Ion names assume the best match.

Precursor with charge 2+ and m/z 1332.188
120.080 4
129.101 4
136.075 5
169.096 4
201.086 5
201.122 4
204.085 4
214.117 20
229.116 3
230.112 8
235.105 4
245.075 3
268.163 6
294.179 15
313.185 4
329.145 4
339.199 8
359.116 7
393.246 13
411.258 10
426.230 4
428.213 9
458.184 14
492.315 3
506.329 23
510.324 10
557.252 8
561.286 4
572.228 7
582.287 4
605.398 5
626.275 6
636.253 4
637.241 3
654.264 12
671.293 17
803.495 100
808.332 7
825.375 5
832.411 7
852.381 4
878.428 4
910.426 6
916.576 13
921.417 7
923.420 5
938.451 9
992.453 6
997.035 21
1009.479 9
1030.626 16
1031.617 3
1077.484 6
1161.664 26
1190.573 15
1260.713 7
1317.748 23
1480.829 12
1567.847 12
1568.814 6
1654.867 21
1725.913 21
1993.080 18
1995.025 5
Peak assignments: 294.179 y2 +FK | 393.246 y3 +V | 506.329 y4 +L | 605.398 y5 +V | 803.495 y7 +PT | 916.576 y8 +I | 1030.626 y9 +N | 1161.664 y10 +M | 1260.713 y11 +V | 1317.748 y12 +G | 1480.829 y13 +Y | 1567.847 y14 +S | 1654.867 y15 +S | 1725.913 y16 +A | 1993.080 y19 +PGL | 997.035 y19^2+ | 214.117 b2 +VN | 313.185 b3 +V | 428.213 b4 +D | 557.252 b5 +E | 671.293 b6 +N | 825.375 b8 +PG | 938.451 b9 +L | 1009.479 b10 +A | 129.101 y1-H2O | 654.264 b6-NH3 | 808.332 b8-NH3 | 921.417 b9-NH3 | 992.453 b10-NH3 | 201.122 internal-TV | 245.075 internal-DE | 268.163 internal-PGL | 329.145 internal-NVD | 339.199 internal-PGLA | 359.116 internal-DEN | 411.258 internal-IPTV | 426.230 internal-NIPT | 458.184 internal-NVDE | 510.324 internal-PTVLV | 120.080 imm. F | 136.075 imm. Y
Leading candidate: VNVDENPGLASSYGVMNIPTVLVFK (prob. 99%)
PTMs: none; Calculated monoisotopic mass: 2662.3676 Da; Cleavages seen: 20 of 24; Protein's organism: Blautia producta

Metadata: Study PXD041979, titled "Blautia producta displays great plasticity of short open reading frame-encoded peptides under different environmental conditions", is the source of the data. Derived from Blautia producta ATCC 27340 = DSM 2950. Experimental condition: strain: DSM 2950; genome: CP039126; material: cells; time: exponential phase; medium: YCFA; extract: low-molecular-weight fraction, basic depletion (ACN/TEAB). The peptides result from digestion with trypsin. The fragments were produced by HCD.